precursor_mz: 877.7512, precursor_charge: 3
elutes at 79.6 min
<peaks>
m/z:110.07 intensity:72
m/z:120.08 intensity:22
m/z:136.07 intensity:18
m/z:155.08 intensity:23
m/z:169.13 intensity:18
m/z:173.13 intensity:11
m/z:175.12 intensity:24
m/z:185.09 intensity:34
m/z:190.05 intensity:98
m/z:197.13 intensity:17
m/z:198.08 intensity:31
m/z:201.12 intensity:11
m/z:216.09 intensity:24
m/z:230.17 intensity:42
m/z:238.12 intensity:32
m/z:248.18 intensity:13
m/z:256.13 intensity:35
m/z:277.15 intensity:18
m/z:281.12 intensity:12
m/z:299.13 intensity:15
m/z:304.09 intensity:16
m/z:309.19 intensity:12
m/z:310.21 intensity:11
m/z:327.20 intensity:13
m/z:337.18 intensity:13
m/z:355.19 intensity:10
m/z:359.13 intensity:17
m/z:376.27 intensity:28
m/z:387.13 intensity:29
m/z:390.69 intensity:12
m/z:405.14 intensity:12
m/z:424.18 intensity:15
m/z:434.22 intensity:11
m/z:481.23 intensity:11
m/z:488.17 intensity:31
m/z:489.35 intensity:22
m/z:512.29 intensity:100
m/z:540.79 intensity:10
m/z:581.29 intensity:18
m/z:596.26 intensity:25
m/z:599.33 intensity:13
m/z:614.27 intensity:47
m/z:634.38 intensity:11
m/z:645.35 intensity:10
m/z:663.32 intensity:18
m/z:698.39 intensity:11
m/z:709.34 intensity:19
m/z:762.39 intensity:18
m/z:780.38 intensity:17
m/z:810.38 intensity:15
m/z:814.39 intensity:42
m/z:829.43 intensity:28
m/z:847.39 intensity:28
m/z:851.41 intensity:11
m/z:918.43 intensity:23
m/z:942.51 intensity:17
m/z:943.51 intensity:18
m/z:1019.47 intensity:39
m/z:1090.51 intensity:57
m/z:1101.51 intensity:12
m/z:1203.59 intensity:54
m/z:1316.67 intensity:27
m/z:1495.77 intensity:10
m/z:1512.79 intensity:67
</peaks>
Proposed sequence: [+42.0106]-M[+15.9949]NTTPGTVGSDPVILATAGYDHTVR (near certain, 99%)
Modifications: acetylation on the N-terminus and oxidation on M1 | Formula: C112H179N31O40S | Precursor mass error: -12.5 ppm | Bond coverage: 12 of 24 | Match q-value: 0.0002 | Protein: Target of rapamycin complex subunit LST8 (Mlst8, Q9DCJ1) | Position in protein: 1-25 | Taxon: Mus musculus
Assigned peaks:
<peaks>
m/z:110.07 intensity:72 id:Imm-H
m/z:120.08 intensity:22 id:?
m/z:136.07 intensity:18 id:Imm-Y
m/z:155.08 intensity:23 id:int(PG)
m/z:169.13 intensity:18 id:int(PV-CO)
m/z:173.13 intensity:11 id:int(TV-CO)
m/z:175.12 intensity:24 id:y1
m/z:185.09 intensity:34 id:?
m/z:190.05 intensity:98 id:b1
m/z:197.13 intensity:17 id:int(PV)
m/z:198.08 intensity:31 id:int(NT-H2O)
m/z:201.12 intensity:11 id:int(TV)
m/z:216.09 intensity:24 id:int(NT)
m/z:230.17 intensity:42 id:?
m/z:238.12 intensity:32 id:int(TPG-H2O)
m/z:248.18 intensity:13 id:?
m/z:256.13 intensity:35 id:int(TPG)
m/z:277.15 intensity:18 id:?
m/z:281.12 intensity:12 id:?
m/z:299.13 intensity:15 id:?
m/z:304.09 intensity:16 id:b2
m/z:309.19 intensity:12 id:?
m/z:310.21 intensity:11 id:int(PVI)
m/z:327.20 intensity:13 id:?
m/z:337.18 intensity:13 id:?
m/z:355.19 intensity:10 id:int(PGTV)
m/z:359.13 intensity:17 id:?
m/z:376.27 intensity:28 id:?
m/z:387.13 intensity:29 id:b3-H2O
m/z:390.69 intensity:12 id:?
m/z:405.14 intensity:12 id:b3
m/z:424.18 intensity:15 id:?
m/z:434.22 intensity:11 id:?
m/z:481.23 intensity:11 id:?
m/z:488.17 intensity:31 id:b4-H2O
m/z:489.35 intensity:22 id:?
m/z:512.29 intensity:100 id:y4
m/z:540.79 intensity:10 id:?
m/z:581.29 intensity:18 id:?
m/z:596.26 intensity:25 id:b6-CH4SO
m/z:599.33 intensity:13 id:?
m/z:614.27 intensity:47 id:?
m/z:634.38 intensity:11 id:?
m/z:645.35 intensity:10 id:?
m/z:663.32 intensity:18 id:?
m/z:698.39 intensity:11 id:?
m/z:709.34 intensity:19 id:?
m/z:762.39 intensity:18 id:?
m/z:780.38 intensity:17 id:?
m/z:810.38 intensity:15 id:?
m/z:814.39 intensity:42 id:?
m/z:829.43 intensity:28 id:?
m/z:847.39 intensity:28 id:y7
m/z:851.41 intensity:11 id:?
m/z:918.43 intensity:23 id:y8
m/z:942.51 intensity:17 id:?
m/z:943.51 intensity:18 id:?
m/z:1019.47 intensity:39 id:y9
m/z:1090.51 intensity:57 id:y10
m/z:1101.51 intensity:12 id:?
m/z:1203.59 intensity:54 id:y11
m/z:1316.67 intensity:27 id:y12
m/z:1495.77 intensity:10 id:y14-NH3
m/z:1512.79 intensity:67 id:y14
</peaks>

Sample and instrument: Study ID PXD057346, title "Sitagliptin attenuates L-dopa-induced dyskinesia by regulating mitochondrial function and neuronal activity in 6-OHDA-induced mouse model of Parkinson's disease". Sample source (organism): Mus musculus. Experimental condition: run type: fraction series; material: striatum; mixed conditions: vehicle + L-dopa and sitagliptin + L-dopa; fraction: fraction 09. The proteins underwent trypsin digestion. Fragment spectra were generated by HCD and measured on Orbitrap Exploris 240.